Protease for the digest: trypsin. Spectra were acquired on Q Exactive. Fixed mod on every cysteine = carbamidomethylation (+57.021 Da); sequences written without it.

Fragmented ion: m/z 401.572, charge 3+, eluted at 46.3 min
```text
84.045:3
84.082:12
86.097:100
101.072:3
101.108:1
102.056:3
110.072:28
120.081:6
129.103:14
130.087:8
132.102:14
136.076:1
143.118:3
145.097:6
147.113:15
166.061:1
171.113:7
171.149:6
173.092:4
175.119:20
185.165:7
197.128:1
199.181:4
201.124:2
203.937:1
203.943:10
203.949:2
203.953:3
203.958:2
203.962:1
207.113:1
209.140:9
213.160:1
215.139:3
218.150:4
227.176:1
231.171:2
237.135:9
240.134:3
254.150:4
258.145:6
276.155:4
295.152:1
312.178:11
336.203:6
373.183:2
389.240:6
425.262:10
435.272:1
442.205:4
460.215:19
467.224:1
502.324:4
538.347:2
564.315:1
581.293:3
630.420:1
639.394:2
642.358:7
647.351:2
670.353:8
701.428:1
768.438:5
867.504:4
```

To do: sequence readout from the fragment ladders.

The uncharged mass of the precursor at m/z 401.572 (3+) is 1201.694 Da.

The y ladder begins at 19.018 (water plus a proton) and is read from the C-terminus:
y1 175.119: +156.101 = R
y2 312.178: +137.059 = H
y3 425.262: +113.084 = L/I
y4 538.347: +113.085 = L/I
y5 639.394: +101.047 = T
y6 768.438: +129.044 = E
y7 867.504: +99.066 = V
The whole peptide (MH+) lies 335.20 above the last y ion, matching a stretch that the mass alone does not identify

b series read N-terminus first; origin at a proton (1.007):
b? 336.203: +335.196 = a stretch that the mass alone does not identify
b? 435.272: +99.069 = V
b? 564.315: +129.043 = E

Together the steps give <335.196>VETLLHR, with each open stretch written as its mass. Mass does not tell L from I, so L stands for either.

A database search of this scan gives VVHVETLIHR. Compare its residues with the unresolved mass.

335.196 = VVH (calculated 335.196)
Its calculated mass is 1201.693 Da, and the precursor gives 1201.694.

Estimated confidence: near certain
Peak annotations:
| m/z | ion |
|---|---|
| 84.045 | imm. E-H2O |
| 86.097 | imm. L/I |
| 102.056 | imm. E |
| 110.072 | imm. H |
| 171.149 | a2 |
| 175.119 | y1 |
| 197.128 | int TL-H2O |
| 199.181 | int LI-CO |
| 209.140 | int VH-CO |
| 215.139 | int TL |
| 227.176 | int LI |
| 237.135 | int VH |
| 295.152 | y2-NH3 |
| 312.178 | y2 |
| 336.203 | b3 |
| 425.262 | y3 |
| 435.272 | b4 |
| 467.224 | int HVET |
| 538.347 | y4 |
| 564.315 | b5 |
| 639.394 | y5 |
| 647.351 | b6-H2O |
| 768.438 | y6 |
| 867.504 | y7 |